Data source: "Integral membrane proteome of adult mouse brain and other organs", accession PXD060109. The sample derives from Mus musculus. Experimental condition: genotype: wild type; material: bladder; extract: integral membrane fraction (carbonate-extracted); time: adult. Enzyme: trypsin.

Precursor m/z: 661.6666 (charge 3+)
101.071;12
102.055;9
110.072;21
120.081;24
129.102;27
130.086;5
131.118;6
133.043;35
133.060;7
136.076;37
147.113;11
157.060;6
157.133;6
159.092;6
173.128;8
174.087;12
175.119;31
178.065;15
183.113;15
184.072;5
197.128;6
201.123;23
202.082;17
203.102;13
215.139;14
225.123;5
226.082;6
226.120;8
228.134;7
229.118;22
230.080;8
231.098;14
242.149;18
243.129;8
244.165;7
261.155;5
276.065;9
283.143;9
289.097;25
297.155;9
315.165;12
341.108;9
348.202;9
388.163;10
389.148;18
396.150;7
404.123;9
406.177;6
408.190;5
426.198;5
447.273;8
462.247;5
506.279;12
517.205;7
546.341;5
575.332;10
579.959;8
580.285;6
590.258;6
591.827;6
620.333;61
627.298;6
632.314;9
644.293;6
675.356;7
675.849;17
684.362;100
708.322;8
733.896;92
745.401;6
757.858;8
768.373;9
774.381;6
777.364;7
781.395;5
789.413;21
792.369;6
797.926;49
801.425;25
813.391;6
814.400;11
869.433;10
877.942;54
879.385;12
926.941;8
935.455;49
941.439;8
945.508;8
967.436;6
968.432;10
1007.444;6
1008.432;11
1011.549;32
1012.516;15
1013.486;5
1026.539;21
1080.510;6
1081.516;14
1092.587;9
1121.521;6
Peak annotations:
175.119	y1+ +R
462.247	y3+ +TW
575.332	y4+ +I
801.425	y6+ +PE
1026.539	y8+ +PQ
591.827	y9++ +R
620.333	y10++ +G
684.362	y11++ +Q
733.896	y12++ +V
797.926	y13++ +Q
877.942	y14++ +C[Carbamidomethyl]
935.455	y15++ +D
229.118	b2+ +LD
389.148	b3+ +C[Carbamidomethyl]
517.205	b4+ +Q
675.356	y11-H2O++
675.849	y11-NH3++
789.413	y13-NH3++
869.433	y14-NH3++
926.941	y15-NH3++
201.123	a2+
197.128	internal IT-H2O
215.139	internal IT
226.120	internal PQ
228.134	internal QV
276.065	internal DC[Carbamidomethyl]
289.097	internal C[Carbamidomethyl]Q
388.163	internal C[Carbamidomethyl]QV
404.123	internal DC[Carbamidomethyl]Q
101.071	Imm-Q
102.055	Imm-E
133.043	Imm-C(cam)
159.092	Imm-W
Top hit: LDC[Carbamidomethyl]QVQGRPQPEITWR
P(correct): 99%
Mods: carbamidomethylation on C3
Molecular formula: C85H135N27O26S
Calculated mass: 1981.9792 Da
Bonds covered: 12 of 15
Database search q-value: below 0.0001